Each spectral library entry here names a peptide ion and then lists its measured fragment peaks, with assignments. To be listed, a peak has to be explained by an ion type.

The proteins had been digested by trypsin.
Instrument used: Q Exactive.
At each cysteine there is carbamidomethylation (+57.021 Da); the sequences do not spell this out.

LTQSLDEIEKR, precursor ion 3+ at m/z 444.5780
101.07	11	imm(Q)
102.06	10	imm(E)
173.13	21	int. SL-CO
175.12	27	y1
187.14	22	a2
197.13	5	b2-H2O
201.12	5	int. SL
212.10	3	int. TQ-H2O
215.14	9	b2
217.08	2	int. DE-CO
229.12	2	int. LD
230.11	12	int. TQ
243.13	4	int. EI
245.08	8	int. DE
273.17	2	y4^2+
303.21	33	y2
316.15	5	int. SLD
325.19	2	b3-H2O
337.70	2	y5^2+
358.16	5	int. LDE
414.25	2	y3-H2O
432.26	24	y3
545.34	27	y4
656.37	19	y5-H2O
674.38	46	y5
771.40	5	y6-H2O
772.39	5	y6-NH3
789.41	100	y6
902.50	47	y7
971.51	4	y8-H2O
989.53	89	y8
1099.57	43	y9-H2O
Confidence in the match: 0.99

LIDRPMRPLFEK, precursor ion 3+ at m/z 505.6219
112.09	2	imm(R-NH3)
120.08	19	imm(F)
129.10	29	y1-H2O
130.09	23	y1-NH3
147.11	16	y1
183.15	2	int. PL-CO
199.18	17	a2
211.14	2	int. PL
227.18	3	b2
258.15	5	y2-H2O
272.14	1	int. DR
276.16	2	y2
277.12	1	int. FE
342.21	1	b3
358.21	1	int. PLF
391.89	1	y9^3+
423.23	2	y3
481.77	2	b8-NH3^2+
498.31	4	b4
578.82	5	y9-NH3^2+
633.36	1	y5
636.34	6	y10-NH3^2+
692.38	2	y11-H2O^2+
742.41	1	int. PMRPLF
865.48	12	b7-NH3
882.50	11	b7
999.56	8	y8-H2O
1017.56	8	y8
1064.64	27	a9
1075.61	8	b9-NH3
1092.64	20	b9
1173.66	13	y9
1211.71	76	a10
1222.67	2	b10-NH3
1239.71	32	b10
1288.68	10	y10
1340.75	100	a11
1368.75	56	b11
1401.77	26	y11
1514.85	29	parent
Confidence in the match: 0.99